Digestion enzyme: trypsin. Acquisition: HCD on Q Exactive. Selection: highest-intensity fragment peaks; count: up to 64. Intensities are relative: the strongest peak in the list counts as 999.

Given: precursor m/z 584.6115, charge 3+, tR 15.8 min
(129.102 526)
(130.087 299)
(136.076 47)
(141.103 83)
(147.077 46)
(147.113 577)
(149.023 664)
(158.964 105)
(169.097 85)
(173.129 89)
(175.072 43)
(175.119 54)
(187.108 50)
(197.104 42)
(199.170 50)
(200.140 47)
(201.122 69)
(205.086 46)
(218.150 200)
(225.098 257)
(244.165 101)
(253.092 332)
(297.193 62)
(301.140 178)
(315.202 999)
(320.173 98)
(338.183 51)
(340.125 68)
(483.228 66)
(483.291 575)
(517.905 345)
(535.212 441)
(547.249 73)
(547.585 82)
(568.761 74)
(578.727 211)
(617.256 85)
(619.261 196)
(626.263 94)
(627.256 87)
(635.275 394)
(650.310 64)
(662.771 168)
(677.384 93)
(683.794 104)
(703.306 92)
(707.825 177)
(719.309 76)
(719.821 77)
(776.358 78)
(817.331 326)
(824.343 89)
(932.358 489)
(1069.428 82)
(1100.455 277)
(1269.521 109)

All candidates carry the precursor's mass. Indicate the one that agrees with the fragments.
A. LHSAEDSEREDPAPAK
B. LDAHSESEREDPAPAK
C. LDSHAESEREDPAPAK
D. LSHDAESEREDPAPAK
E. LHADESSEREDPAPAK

D. b and y ions with a match: 10 for A, 8 for B, 9 for C, 13 for D and 8 for E.

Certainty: almost certain, 99%
Peak assignments: 129.102 = y1-H2O, 130.087 = y1-NH3, 141.103 = int(PA-CO), 147.113 = y1, 169.097 = int(PA), 173.129 = a2, 197.104 = int(SH-CO), 200.140 = y2-H2O, 201.122 = b2, 218.150 = y2, 225.098 = int(SH), 253.092 = int(HD), 297.193 = y3-H2O, 315.202 = y3, 320.173 = b3-H2O, 338.183 = b3, 340.125 = int(SHD), 483.291 = y5, 517.905 = y14^3+, 568.761 = b10-H2O^2+, 626.263 = b11-H2O^2+, 635.275 = b11^2+, 650.310 = y12^2+, 683.794 = b12^2+, 707.825 = y13^2+, 719.309 = b13^2+, 776.358 = y14^2+, 1269.521 = b11